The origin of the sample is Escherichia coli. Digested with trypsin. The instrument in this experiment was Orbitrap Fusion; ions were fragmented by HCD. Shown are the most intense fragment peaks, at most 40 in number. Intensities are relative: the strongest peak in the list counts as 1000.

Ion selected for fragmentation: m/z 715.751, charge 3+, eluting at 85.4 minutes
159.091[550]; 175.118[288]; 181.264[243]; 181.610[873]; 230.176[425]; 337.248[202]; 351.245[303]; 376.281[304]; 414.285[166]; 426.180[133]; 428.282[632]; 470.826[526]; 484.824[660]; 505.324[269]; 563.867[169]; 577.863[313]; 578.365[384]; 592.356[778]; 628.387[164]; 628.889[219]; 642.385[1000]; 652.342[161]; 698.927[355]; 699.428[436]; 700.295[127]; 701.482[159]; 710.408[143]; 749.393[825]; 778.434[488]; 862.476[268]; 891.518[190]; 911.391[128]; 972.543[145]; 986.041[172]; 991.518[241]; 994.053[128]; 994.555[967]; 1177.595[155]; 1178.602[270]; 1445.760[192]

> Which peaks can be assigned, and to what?
175.118 y1+
652.342 y6+
749.393 y7+
862.476 y8+
991.518 y9+
1177.595 y10+
701.482 b2+
351.245 b2++
428.282 b4++
484.824 b5++
577.863 b6++
642.385 b7++
698.927 b8++
986.041 b14++
891.518 b12-NH3++
159.091 W immonium
578.365 b6++ iso1
699.428 b8++ iso1

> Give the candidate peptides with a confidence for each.
  [TMT6plex]-K[TMT6plex]NPGLWELPFGTTAR | 99%

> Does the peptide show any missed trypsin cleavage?
Missed sites: 1, after K1.

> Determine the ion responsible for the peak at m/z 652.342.
What appears at m/z 652.342 is y6+, namely the last 6 residues (FGTTAR), charge 1+.